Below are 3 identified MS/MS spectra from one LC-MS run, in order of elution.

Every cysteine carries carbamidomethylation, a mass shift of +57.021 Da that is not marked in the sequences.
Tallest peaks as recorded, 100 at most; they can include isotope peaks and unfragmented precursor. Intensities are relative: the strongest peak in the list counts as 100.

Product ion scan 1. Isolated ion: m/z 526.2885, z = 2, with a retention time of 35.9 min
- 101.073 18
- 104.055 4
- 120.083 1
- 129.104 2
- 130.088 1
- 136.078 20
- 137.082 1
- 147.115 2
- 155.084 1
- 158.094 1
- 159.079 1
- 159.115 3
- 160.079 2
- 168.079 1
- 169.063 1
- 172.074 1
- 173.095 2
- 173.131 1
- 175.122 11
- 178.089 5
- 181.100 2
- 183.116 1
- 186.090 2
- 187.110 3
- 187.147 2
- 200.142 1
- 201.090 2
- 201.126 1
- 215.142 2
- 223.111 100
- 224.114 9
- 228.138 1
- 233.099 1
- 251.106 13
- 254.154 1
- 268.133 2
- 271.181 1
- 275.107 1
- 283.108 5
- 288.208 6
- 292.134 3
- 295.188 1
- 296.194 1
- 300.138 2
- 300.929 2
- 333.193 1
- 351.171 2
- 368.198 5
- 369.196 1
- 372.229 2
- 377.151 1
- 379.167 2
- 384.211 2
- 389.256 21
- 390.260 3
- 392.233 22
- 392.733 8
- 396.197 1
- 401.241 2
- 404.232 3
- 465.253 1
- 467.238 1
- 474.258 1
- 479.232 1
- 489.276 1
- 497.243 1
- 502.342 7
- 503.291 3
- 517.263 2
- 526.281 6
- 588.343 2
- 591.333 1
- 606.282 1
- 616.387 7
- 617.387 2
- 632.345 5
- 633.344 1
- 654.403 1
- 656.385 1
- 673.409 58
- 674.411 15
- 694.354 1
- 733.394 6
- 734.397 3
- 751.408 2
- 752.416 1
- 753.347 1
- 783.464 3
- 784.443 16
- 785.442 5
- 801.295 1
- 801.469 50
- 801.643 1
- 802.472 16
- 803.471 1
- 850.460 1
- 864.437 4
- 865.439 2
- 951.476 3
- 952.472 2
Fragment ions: 175.12 -> y1, 288.21 -> y2, 389.26 -> y3, 502.34 -> y4, 616.39 -> y5, 673.41 -> y6, 801.47 -> y7, 401.24 -> y7++, 251.11 -> b2, 379.17 -> b3, 158.09 -> y1-NH3, 271.18 -> y2-NH3, 372.23 -> y3-NH3, 656.39 -> y6-NH3, 783.46 -> y7-H2O, 784.44 -> y7-NH3, 392.23 -> y7-H2O++, 474.26 -> y8-NH3++, 223.11 -> a2, 351.17 -> a3, 172.07 -> GN internal, 186.09 -> QG internal, 187.15 -> IT-CO internal, 200.14 -> NI-CO internal, 215.14 -> IT internal, 228.14 -> NI internal, 292.13 -> YQ internal, 101.07 -> immonium Q, 136.08 -> immonium Y, 137.08 -> immonium Y M+1, 224.11 -> a2 M+1, 390.26 -> y3 M+1, 392.73 -> y7-H2O++ M+1, 617.39 -> y5 M+1, 674.41 -> y6 M+1, 785.44 -> y7-NH3 M+1, 802.47 -> y7 M+1, 803.47 -> y7 M+2
Peptide call: SYQGNITIR
Chance of being right: 0.99
Matched intensity: 79%
Probably co-isolated: VSMTEVAGTR/2 at m/z 525.78, with 187.11 -> b2, 333.19 -> y3, 404.23 -> y4, 632.35 -> y6, 733.39 -> y7, 864.44 -> y8, 951.48 -> y9

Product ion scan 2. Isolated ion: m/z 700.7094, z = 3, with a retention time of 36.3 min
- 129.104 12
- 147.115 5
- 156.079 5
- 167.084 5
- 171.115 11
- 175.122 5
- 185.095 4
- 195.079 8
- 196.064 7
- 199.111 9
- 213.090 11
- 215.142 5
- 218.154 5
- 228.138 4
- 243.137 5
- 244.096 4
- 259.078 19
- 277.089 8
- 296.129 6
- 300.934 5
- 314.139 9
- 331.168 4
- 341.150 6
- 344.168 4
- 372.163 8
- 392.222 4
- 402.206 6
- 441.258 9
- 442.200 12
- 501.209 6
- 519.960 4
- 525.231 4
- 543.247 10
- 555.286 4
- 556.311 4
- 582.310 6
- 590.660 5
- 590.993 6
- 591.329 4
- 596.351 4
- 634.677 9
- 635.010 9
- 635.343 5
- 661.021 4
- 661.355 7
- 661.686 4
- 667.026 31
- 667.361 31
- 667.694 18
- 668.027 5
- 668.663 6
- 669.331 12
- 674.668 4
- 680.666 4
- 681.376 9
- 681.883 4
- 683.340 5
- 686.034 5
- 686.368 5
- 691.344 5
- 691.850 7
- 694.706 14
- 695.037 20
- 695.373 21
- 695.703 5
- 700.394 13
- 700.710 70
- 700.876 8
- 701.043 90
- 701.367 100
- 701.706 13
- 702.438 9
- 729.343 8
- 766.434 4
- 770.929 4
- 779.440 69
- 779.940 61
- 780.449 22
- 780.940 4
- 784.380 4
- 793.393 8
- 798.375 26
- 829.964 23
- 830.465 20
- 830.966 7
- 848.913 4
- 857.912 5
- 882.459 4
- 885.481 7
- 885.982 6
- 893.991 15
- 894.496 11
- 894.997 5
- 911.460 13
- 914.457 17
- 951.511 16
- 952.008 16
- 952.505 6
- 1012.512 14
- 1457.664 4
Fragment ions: 175.12 -> y1, 441.26 -> y7++, 681.38 -> y11++, 779.44 -> y13++, 829.96 -> y14++, 893.99 -> y15++, 951.51 -> y16++, 634.68 -> y16+++, 667.03 -> y17+++, 199.11 -> b2, 314.14 -> b3, 442.20 -> b4, 543.25 -> b5, 770.93 -> y13-NH3++, 885.48 -> y15-NH3++, 296.13 -> b3-H2O, 171.12 -> a2, 694.71 -> precursor-H2O+++, 695.04 -> precursor-NH3+++, 700.71 -> precursor+++, 341.15 -> PDQ internal, 635.01 -> y16+++ M+1, 635.34 -> y16+++ M+2, 667.36 -> y17+++ M+1, 667.69 -> y17+++ M+2, 668.03 -> y17+++ M+3, 681.88 -> y11++ M+1, 695.37 -> precursor-NH3+++ M+1, 695.70 -> precursor-NH3+++ M+2, 701.04 -> precursor+++ M+1, 779.94 -> y13++ M+1, 780.45 -> y13++ M+2, 830.47 -> y14++ M+1, 830.97 -> y14++ M+2, 885.98 -> y15-NH3++ M+1, 894.50 -> y15++ M+1, 895.00 -> y15++ M+2, 952.01 -> y16++ M+1, 952.51 -> y16++ M+2
Peptide call: TPDQTPVHITEERPLPNR
Chance of being right: 0.99
Matched intensity: 58%

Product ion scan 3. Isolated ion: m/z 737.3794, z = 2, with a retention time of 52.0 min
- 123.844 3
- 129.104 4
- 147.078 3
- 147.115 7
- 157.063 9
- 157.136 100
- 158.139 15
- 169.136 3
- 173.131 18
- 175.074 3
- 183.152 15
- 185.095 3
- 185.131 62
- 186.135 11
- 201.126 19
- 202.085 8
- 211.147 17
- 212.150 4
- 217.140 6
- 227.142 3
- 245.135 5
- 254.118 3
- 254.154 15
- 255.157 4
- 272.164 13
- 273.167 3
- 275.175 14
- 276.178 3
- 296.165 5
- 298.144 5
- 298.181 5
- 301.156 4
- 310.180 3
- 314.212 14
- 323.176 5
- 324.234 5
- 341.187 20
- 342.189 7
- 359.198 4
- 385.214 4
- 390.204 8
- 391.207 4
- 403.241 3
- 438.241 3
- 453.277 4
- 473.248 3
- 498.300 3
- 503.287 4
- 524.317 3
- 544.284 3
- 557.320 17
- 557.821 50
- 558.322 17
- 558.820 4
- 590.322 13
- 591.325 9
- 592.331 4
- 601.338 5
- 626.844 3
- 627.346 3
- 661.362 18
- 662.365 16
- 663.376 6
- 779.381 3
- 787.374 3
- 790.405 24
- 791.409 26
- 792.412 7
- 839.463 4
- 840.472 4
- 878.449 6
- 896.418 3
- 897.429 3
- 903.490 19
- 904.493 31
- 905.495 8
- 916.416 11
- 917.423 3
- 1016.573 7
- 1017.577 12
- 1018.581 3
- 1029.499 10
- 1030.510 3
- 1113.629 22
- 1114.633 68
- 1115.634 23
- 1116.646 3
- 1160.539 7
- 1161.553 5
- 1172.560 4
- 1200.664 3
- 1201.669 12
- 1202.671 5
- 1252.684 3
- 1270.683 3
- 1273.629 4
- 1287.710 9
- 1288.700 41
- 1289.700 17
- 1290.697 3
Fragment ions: 147.12 -> y1, 310.18 -> y2, 473.25 -> y3, 544.28 -> y4, 787.37 -> y6, 916.42 -> y7, 1029.50 -> y8, 1160.54 -> y9, 1273.63 -> y10, 201.13 -> b2, 314.21 -> b3, 129.10 -> y1-H2O, 173.13 -> a2, 917.42 -> y7 M+1, 1030.51 -> y8 M+1, 1161.55 -> y9 M+1
Peptide call: SILMIEQDAYYK
Chance of being right: 0.90
Matched intensity: 11%
Probably co-isolated: AISSPLLEASIDGAK/2 at m/z 736.41, with 185.13 -> b2, 272.16 -> b3, 275.18 -> y3, 359.20 -> b4, 390.20 -> y4, 503.29 -> y5, 590.32 -> y6, 661.36 -> y7, 790.41 -> y8, 903.49 -> y9, 1016.57 -> y10, 1113.63 -> y11, 1200.66 -> y12

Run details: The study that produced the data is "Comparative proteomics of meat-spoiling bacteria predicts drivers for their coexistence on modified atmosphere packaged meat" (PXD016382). Digestion enzyme: trypsin. How were the spectra acquired? On Q Exactive HF-X, using HCD.